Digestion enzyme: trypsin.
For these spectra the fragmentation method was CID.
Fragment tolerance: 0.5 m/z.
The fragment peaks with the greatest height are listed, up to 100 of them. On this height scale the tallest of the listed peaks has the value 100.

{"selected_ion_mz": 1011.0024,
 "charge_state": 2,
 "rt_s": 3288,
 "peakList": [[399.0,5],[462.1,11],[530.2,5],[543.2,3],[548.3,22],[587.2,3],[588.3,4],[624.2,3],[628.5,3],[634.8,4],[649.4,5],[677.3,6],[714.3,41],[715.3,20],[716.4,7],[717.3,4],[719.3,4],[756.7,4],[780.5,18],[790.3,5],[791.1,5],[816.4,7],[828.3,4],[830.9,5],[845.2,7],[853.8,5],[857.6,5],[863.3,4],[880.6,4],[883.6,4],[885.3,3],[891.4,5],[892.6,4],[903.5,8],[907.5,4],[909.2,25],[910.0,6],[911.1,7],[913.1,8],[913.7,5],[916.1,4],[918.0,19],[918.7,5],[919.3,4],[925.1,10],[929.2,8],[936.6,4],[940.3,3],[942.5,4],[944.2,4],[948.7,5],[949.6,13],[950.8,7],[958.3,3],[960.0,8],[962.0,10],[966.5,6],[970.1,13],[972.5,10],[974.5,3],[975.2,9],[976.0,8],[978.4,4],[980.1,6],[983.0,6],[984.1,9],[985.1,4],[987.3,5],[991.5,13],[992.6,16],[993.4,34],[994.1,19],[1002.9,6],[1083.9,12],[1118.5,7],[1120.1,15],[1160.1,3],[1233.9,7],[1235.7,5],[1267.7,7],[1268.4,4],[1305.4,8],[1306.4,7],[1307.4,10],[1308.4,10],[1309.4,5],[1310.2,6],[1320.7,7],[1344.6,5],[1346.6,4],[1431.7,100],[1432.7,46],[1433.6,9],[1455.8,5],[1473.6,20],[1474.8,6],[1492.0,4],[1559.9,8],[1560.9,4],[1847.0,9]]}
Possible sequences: {"ADQFKPSEQVTLEPFER": 0.99}
Modified residues: none | Theoretical neutral mass: 2019.9902 Da | Bond coverage: 9 of 16 | Neutral mass: 2019.990 Da | Residues the ladder does not order: A1-D2, Q3-F4, P6-E8, Q9-V10, P14-E16
Explained peaks:
| m/z | ion |
|---|---|
| 1431.7 | y_12+ |
| 1432.7 | y_12+ M+1 |
| 548.3 | y_4+ |
| 1473.6 | b_13+ |
| 918.0 | y_15++ |
| 780.5 | y_13++ |
| 462.1 | b_4+ |
| 972.5 | y_8-H2O+ |
| 1847.0 | b_16+ |
| 1559.9 | y_13+ |
| 903.5 | b_8+ |
| 1118.5 | y_9+ |
| 1474.8 | b_13+ M+1 |
| 677.3 | y_5+ |
| 1344.6 | b_12+ |
| 891.4 | y_7+ |
| 530.2 | y_4-H2O+ |
| 790.3 | y_6+ |
| 1455.8 | b_13-H2O+ |
| 1560.9 | y_13+ M+1 |
| 885.3 | b_8-H2O+ |